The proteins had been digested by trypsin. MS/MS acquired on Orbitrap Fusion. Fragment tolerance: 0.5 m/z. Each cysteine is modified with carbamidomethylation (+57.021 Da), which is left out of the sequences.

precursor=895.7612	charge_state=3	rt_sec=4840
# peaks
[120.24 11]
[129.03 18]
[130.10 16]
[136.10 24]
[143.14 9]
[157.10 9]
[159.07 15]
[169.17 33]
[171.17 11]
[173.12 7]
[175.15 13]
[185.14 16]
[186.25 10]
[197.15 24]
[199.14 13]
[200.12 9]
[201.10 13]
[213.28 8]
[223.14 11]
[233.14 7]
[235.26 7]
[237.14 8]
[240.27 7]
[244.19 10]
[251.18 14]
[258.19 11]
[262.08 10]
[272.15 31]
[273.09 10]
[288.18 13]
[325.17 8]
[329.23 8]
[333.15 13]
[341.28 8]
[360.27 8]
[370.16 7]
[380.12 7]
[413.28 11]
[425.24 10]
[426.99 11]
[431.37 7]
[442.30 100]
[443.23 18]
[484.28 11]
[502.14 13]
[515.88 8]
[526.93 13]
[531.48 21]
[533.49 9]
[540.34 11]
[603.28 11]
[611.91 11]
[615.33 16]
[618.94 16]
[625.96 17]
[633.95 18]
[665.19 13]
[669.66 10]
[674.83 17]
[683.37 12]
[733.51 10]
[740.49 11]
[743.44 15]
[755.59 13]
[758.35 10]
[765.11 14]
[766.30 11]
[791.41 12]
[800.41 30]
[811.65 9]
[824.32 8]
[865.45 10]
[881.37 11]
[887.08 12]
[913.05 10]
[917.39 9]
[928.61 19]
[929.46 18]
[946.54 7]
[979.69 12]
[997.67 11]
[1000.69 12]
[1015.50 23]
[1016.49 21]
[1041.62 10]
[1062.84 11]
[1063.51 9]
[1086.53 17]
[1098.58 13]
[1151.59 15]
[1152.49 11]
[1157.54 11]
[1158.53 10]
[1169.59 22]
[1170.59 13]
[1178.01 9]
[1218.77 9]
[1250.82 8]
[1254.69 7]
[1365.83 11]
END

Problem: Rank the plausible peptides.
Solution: QEWTHTDVTAPVYAASQGWDPVAR (almost certain)

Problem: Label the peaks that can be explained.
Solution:
175.15 y1
173.12 y3²⁺
442.30 y4
743.44 y6
800.41 y7
928.61 y8
1015.50 y9
1086.53 y10
1157.54 y11
258.19 b2
1098.58 b9
1169.59 b10
633.95 b11²⁺
683.37 b12²⁺
765.11 b13²⁺
157.10 y1-H2O
425.24 y4-NH3
540.34 y5-NH3
881.37 b7-NH3
791.41 b14-H2O²⁺
136.10 immonium Y
159.07 immonium W
443.23 y4 13C
1158.53 y11 13C
1170.59 b10 13C